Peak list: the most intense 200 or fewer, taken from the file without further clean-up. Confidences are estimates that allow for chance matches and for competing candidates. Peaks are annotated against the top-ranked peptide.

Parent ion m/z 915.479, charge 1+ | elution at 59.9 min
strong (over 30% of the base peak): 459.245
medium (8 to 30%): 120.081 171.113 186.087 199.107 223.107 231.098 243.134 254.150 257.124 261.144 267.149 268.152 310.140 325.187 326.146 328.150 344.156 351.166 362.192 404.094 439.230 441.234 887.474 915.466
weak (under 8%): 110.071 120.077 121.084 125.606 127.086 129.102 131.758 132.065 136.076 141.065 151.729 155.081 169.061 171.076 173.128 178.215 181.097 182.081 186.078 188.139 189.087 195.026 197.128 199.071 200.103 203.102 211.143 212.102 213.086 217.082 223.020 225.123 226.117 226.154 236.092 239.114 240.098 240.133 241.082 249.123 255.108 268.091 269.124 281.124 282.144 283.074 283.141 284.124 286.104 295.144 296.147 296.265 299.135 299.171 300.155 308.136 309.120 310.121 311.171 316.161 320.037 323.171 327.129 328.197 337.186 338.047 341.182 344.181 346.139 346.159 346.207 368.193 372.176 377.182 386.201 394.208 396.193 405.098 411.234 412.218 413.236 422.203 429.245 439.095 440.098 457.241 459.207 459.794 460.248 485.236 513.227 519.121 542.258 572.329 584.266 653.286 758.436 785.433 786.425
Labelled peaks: 261.144 [y2 +EI] | 362.192 [y3 +T] | 459.245 [y4 +P] | 572.329 [y5 +I] | 186.087 [b2 +GQ] | 257.124 [b3 +A] | 344.156 [b4 +S] | 457.241 [b5 +I] | 243.134 [y2-18] | 344.181 [y3-18] | 441.234 [y4-18] | 326.146 [b4-18] | 327.129 [b4-17] | 439.230 [b5-18] | 316.161 [a4] | 429.245 [a5] | 310.140 [int PTE-18] | 328.150 [int PTE] | 460.248 [y4 isotope]
ID: GQASIPTEI
Confidence: near certain
PTMs: none; Molecular formula: C39H66N10O15; Residues whose order the peaks leave open: G1-Q2, E8-I9

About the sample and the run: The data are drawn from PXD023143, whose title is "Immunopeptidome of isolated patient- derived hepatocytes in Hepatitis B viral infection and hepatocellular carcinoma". The sample was sourced from Homo sapiens. Sample details: extract: HLA-I bound peptides (immunoprecipitation). No protease was used to prepare these peptides. The instrument in this experiment was Orbitrap Fusion Lumos; ions were fragmented by HCD.